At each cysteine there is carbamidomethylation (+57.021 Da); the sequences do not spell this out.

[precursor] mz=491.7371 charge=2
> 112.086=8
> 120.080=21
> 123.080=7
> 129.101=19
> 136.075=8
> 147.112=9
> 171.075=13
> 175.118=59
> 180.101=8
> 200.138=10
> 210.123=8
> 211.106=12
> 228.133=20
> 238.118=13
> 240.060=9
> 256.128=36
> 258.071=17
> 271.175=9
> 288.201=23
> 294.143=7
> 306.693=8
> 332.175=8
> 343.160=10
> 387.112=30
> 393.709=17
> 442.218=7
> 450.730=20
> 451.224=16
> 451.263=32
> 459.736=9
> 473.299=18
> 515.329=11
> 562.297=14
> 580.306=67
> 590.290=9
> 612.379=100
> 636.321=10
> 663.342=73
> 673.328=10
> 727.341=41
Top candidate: [Formyl]-NIM[Oxidation]EYLR - 0.85
Modified residues: formylation on the N-terminus and oxidation on M3
Mass error: +0.7 ppm
Protein match: Fibrinogen alpha chain (Fga, E9PV24)
Observed mass: 981.460 Da
Order taken from the database: N1-I2
What each peak is: 112.086 [imm(R-NH3)] | 136.075 [imm(Y)] | 175.118 [y_1] | 228.133 [a_2] | 238.118 [b_2-H2O] | 256.128 [b_2] | 271.175 [y_2-NH3] | 288.201 [y_2] | 451.263 [y_3] | 459.736 [parent-CH4SO 2+] | 562.297 [y_4-H2O] | 580.306 [y_4] | 663.342 [y_5-CH4SO] | 727.341 [y_5]

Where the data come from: The sample analysed here came from Mus musculus. Peptides were generated by digestion with trypsin. The method of fragmentation was HCD.